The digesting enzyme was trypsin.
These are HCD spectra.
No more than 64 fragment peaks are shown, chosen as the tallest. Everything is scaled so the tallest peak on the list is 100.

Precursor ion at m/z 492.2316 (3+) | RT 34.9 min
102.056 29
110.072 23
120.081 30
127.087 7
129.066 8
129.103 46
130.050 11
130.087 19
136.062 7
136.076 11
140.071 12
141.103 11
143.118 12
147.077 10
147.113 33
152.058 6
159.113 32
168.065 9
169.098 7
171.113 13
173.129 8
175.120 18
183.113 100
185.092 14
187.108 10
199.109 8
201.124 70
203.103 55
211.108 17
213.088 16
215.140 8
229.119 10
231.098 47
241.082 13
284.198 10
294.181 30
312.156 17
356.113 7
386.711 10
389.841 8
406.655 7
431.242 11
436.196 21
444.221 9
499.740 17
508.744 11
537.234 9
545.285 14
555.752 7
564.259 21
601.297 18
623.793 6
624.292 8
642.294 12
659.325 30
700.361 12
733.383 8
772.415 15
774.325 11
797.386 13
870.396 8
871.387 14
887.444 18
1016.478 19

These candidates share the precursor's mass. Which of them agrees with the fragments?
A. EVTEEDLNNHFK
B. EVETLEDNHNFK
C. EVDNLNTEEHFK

(A)
Looking at matched b and y ions, we get 13 for A, 8 for B and 5 for C.

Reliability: secure
Identified fragments:
201.124 a2
203.103 int TE-CO
231.098 int TE
129.103 y1-H2O
147.113 y1
120.081 Imm-F
294.181 y2
659.325 y5
102.056 a1
110.072 Imm-H
564.259 y9-H2O++
130.087 y1-NH3
1016.478 y8
887.444 y7
499.740 y8-H2O++
211.108 b2-H2O
312.156 b3-H2O
213.088 int TE-H2O
772.415 y6
545.285 y4
642.294 y5-NH3
508.744 y8++
431.242 y3
386.711 y6++
229.119 b2
444.221 y7++
870.396 y7-NH3
624.292 y10++ iso1
623.793 y10++